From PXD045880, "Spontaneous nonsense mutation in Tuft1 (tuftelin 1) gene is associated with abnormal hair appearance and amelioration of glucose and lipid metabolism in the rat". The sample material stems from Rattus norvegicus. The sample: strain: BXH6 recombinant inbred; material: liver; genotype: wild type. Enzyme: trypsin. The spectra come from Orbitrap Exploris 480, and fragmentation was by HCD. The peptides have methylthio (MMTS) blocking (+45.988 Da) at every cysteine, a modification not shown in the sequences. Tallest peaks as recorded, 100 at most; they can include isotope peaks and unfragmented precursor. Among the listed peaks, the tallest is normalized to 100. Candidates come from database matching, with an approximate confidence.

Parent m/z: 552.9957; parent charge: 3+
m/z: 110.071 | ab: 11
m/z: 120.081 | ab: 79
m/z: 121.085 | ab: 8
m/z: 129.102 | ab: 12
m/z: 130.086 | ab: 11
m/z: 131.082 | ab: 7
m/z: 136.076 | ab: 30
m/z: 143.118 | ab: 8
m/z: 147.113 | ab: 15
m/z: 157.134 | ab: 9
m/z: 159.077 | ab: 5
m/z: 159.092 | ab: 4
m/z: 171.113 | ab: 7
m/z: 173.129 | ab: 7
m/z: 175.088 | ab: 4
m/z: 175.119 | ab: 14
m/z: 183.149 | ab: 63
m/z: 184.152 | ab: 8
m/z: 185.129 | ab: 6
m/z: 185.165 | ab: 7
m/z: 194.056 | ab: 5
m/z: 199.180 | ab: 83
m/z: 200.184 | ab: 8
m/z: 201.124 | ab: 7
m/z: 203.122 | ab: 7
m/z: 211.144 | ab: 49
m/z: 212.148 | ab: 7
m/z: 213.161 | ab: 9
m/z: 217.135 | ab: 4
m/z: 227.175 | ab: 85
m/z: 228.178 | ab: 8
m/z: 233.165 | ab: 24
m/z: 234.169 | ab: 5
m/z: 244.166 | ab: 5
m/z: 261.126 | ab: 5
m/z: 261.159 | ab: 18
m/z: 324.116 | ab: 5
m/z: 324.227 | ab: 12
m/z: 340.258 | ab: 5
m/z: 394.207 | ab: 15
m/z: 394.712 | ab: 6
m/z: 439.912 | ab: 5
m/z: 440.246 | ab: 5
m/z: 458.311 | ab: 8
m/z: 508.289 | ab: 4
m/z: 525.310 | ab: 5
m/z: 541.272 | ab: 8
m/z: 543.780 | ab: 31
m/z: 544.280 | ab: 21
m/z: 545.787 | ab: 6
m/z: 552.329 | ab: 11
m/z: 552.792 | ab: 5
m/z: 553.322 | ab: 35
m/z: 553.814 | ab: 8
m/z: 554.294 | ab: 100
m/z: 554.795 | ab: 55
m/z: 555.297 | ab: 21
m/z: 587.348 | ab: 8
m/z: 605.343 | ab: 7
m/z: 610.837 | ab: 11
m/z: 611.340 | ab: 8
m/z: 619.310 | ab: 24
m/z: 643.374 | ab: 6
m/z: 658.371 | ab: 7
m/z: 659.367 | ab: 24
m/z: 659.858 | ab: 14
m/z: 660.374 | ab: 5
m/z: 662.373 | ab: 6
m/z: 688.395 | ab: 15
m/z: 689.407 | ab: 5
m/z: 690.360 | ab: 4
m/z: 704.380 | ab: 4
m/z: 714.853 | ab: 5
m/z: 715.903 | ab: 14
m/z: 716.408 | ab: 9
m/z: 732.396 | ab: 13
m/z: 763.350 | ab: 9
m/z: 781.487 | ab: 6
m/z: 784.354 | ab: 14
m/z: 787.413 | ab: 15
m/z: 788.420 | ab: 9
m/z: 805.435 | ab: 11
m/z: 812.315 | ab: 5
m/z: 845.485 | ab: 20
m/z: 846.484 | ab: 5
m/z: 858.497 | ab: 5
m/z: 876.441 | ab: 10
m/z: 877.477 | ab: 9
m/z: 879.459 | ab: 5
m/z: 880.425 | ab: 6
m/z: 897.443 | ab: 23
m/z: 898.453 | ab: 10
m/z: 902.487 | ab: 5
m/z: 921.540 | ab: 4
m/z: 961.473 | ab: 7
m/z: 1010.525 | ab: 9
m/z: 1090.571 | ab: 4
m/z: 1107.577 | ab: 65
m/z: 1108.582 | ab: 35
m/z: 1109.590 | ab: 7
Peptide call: ILLPLPILNEHQEK (99%)
Theoretical neutral mass: 1655.9610 Da | Intensity explained: 33% | Backbone bonds with an ion: 9 of 13 | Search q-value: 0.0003 | Protein's organism: Rattus norvegicus | Precursor neutral mass: 1655.965 Da
Peak annotations:
| m/z | ion |
|---|---|
| 110.07 | imm. H |
| 129.10 | y1-H2O |
| 130.09 | y1-NH3 |
| 147.11 | y1 |
| 199.18 | a2 |
| 200.18 | a2 M+1 |
| 227.18 | b2 |
| 228.18 | b2 M+1 |
| 324.23 | int LLP |
| 340.26 | b3 |
| 439.91 | y11+++ |
| 440.25 | y11+++ M+1 |
| 541.27 | y4 |
| 610.84 | y10++ |
| 611.34 | y10++ M+1 |
| 659.37 | y11++ |
| 715.90 | y12++ |
| 716.41 | y12++ M+1 |
| 784.35 | y6 |
| 880.43 | y7-NH3 |
| 897.44 | y7 |
| 898.45 | y7 M+1 |
| 1010.53 | y8 |
| 1107.58 | y9 |
| 1108.58 | y9 M+1 |
| 1109.59 | y9 M+2 |